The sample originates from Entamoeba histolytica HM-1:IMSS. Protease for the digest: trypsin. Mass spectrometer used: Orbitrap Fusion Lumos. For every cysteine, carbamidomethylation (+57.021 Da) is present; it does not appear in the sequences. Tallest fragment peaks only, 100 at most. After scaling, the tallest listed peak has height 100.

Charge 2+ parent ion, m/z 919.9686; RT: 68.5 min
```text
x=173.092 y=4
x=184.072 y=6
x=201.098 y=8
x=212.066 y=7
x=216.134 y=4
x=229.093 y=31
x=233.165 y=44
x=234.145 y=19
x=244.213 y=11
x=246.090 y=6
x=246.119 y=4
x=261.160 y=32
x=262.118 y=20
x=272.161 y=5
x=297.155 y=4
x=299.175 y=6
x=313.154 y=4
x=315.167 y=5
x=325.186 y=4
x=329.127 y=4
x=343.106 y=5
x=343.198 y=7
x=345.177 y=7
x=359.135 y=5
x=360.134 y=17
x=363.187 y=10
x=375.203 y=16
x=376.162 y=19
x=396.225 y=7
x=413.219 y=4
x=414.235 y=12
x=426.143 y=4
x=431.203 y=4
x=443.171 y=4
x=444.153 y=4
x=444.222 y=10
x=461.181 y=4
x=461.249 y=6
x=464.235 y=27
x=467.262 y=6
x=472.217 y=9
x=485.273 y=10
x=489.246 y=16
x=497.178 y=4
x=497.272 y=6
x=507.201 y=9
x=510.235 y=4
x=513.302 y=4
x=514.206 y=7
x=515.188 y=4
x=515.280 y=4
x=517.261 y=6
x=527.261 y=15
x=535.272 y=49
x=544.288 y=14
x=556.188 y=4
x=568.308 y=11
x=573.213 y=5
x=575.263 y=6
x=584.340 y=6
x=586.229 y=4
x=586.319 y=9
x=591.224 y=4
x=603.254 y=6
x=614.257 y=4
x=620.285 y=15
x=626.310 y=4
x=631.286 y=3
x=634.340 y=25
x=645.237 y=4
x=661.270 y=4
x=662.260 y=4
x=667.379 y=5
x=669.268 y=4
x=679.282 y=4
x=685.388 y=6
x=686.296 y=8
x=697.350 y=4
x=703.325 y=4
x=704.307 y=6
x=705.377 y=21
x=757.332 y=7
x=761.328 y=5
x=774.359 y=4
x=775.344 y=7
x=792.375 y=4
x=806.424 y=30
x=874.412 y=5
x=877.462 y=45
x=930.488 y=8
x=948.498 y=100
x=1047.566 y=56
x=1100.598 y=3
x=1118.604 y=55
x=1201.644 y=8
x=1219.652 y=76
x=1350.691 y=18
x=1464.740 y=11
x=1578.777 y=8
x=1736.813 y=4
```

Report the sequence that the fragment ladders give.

The uncharged mass of the precursor at m/z 919.9686 (2+) is 1837.923 Da.

Take water plus a proton (19.018) as the start and read the y series from the C-terminus:
y2 234.145: +215.127 = tentatively K + S, order unknown
y3 363.187: +129.042 = E
y4 464.235: +101.048 = T
y5 535.272: +71.037 = A
y6 634.340: +99.068 = V
y7 705.377: +71.037 = A
y8 806.424: +101.047 = T
y9 877.462: +71.038 = A
y10 948.498: +71.036 = A
y11 1047.566: +99.068 = V
y12 1118.604: +71.038 = A
y13 1219.652: +101.048 = T
y14 1350.691: +131.039 = M
y15 1464.740: +114.049 = N
y16 1578.777: +114.037 = N
Beyond the last y ion, up to the whole peptide (MH+): 260.15 = tentatively F + L/I, order unknown

b ladder, starting at 1.007 for a proton, read from the N-terminus:
b2 261.160: +260.153 = tentatively F + L/I, order unknown
b3 375.203: +114.043 = N
b4 489.246: +114.043 = N
b5 620.285: +131.039 = M
b7 792.375: +172.090 = tentatively A + T, order unknown

What the steps support is (260.153 Da)NNMTAVAATAVATE(215.127 Da); they leave the rest open.

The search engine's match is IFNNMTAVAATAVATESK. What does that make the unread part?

260.153 Da is IF, whose residues add up to 260.152.
215.127 Da is SK, whose residues add up to 215.127.
Total: 1837.924 Da calculated, 1837.923 Da from the precursor.

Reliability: high
Explained peaks:
int. TA	173.092
int. NN-CO	201.098
y2-H2O	216.134
int. NN	229.093
a2	233.165
y2	234.145
int. NM	246.090
b2	261.160
int. FN	262.118
int. TAV	272.161
int. AATA	315.167
int. TAVA	343.198
y3-H2O	345.177
int. NNM	360.134
y3	363.187
b3	375.203
int. FNN	376.162
int. NNMT	461.181
a4	461.249
y4	464.235
b4-NH3	472.217
b4	489.246
int. FNNM	507.201
y11-H2O++	515.280
y5-H2O	517.261
y5	535.272
b5-NH3	603.254
b5	620.285
y6	634.340
b6-H2O	703.325
b6-NH3	704.307
y7	705.377
b7-H2O	774.359
b7-NH3	775.344
b7	792.375
y8	806.424
b8-NH3	874.412
y9	877.462
y10-H2O	930.488
y10	948.498
y11	1047.566
y12-H2O	1100.598
y12	1118.604
y13-H2O	1201.644
y13	1219.652
y14	1350.691
y15	1464.740
y16	1578.777